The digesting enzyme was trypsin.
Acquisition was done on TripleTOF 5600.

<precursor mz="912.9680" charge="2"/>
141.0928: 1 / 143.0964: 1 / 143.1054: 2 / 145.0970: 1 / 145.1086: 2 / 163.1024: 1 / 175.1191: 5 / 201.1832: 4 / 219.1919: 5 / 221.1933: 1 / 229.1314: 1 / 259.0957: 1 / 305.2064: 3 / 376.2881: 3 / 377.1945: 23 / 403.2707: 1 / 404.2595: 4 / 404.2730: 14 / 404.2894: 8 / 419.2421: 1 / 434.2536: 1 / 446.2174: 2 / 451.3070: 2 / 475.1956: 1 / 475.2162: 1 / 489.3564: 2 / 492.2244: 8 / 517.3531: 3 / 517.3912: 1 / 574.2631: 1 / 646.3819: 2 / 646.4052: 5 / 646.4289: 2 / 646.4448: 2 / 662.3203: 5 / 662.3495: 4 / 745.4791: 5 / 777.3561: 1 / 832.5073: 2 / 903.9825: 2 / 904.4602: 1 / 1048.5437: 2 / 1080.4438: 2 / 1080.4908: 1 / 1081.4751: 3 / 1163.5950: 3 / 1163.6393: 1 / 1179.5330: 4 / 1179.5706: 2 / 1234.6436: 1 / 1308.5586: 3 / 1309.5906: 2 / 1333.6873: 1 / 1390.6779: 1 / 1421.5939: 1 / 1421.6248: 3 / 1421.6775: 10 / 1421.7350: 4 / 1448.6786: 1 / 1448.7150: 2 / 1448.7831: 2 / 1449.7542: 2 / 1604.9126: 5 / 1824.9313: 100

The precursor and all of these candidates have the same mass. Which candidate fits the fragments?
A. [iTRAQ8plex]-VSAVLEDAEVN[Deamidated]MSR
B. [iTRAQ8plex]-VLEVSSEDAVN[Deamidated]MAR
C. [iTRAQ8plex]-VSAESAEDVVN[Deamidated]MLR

Option B. Per candidate, the matched b and y ions number 3 for A, 16 for B and 4 for C.

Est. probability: 99%
Labelled peaks: 1824.9313 parent; 377.1945 y3; 404.2730 b1; 1421.6775 y13; 492.2244 y4; 745.4791 b4; 646.4052 b3; 175.1191 y1; 662.3203 y6; 1179.5330 y11; 376.2881 a1; 1308.5586 y12; 1163.5950 b8; 1448.7150 b11; 1080.4438 y10; 832.5073 b5; 1234.6436 b9; 904.4602 parent-NH3(2+); 475.1956 y4-NH3; 574.2631 y5-NH3; 777.3561 y7; 229.1314 y2-NH3